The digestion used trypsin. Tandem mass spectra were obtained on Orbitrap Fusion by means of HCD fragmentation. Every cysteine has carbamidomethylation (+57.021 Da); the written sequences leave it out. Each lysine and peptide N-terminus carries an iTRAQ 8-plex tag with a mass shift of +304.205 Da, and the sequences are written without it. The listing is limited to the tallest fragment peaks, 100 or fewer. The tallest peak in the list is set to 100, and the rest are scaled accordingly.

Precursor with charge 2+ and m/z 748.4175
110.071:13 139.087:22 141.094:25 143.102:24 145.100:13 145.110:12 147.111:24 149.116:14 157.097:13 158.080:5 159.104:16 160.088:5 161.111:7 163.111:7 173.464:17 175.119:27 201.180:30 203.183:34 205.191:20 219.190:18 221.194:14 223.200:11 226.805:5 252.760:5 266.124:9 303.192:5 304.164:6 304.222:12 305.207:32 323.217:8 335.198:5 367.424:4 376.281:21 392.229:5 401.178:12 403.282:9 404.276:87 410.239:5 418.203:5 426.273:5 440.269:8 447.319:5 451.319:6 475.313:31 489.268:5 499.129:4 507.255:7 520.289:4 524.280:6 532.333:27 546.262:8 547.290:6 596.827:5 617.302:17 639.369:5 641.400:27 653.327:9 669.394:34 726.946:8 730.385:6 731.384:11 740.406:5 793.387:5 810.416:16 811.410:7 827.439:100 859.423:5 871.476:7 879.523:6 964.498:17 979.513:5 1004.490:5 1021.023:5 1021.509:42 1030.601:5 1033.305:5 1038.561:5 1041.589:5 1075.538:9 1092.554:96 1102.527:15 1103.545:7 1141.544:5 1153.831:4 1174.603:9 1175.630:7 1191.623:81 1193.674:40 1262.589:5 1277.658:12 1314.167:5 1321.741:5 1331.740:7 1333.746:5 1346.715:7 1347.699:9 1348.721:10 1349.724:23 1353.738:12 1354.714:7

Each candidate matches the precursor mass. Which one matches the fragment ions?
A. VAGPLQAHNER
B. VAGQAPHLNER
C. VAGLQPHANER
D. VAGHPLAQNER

Choice D (VAGHPLAQNER).

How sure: 99%
Labelled peaks: Imm-H 110.07; y1 175.12; internal AGH 266.12; y2 304.16; a1 376.28; y3-NH3 401.18; b1 404.28; internal PLAQ 410.24; y3 418.20; b6²⁺ 440.27; a2 447.32; b2 475.31; internal PLAQN 524.28; b3 532.33; y4 546.26; y5 617.30; a4 641.40; internal PLAQNE 653.33; b4 669.39; y6 730.39; y7-NH3 810.42; y7 827.44; b6 879.52; y8 964.50; y9-NH3 1004.49; y9 1021.51; y10-NH3 1075.54; y10 1092.55; b9-NH3 1175.63; b10 1321.74